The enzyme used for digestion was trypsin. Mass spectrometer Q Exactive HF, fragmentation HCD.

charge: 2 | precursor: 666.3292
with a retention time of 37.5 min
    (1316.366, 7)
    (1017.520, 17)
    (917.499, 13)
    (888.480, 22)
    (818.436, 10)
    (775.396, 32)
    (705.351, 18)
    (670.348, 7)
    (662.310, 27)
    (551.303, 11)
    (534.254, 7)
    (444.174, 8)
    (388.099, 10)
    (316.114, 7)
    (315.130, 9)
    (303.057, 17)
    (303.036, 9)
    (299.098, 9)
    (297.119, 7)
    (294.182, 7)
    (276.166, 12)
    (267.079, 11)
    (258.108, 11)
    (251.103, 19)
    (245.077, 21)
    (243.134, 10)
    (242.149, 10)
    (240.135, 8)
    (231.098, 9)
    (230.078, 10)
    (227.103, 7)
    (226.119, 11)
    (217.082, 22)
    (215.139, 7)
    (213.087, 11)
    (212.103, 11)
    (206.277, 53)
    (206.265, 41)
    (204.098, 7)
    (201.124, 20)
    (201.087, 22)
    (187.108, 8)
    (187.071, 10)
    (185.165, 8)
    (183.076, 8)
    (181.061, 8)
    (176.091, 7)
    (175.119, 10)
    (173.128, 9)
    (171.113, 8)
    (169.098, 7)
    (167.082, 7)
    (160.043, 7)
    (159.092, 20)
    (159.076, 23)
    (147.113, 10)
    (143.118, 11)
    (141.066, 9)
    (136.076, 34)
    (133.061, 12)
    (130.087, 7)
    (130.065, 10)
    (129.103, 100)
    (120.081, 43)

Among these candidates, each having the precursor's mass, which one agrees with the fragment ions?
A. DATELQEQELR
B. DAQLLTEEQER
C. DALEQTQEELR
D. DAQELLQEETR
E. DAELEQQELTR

Option D: DAQELLQEETR. Match counts for b and y ions: 2 for A, 4 for B, 3 for C, 11 for D and 4 for E.

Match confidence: very high, 99%
Marked peaks: {"a2": 159.08, "y1": 175.12, "b2": 187.07, "y2": 276.17, "b3-18": 297.12, "b3": 315.13, "b4": 444.17, "y4": 534.25, "y5": 662.31, "b6": 670.35, "y6": 775.40, "y7": 888.48, "y8": 1017.52}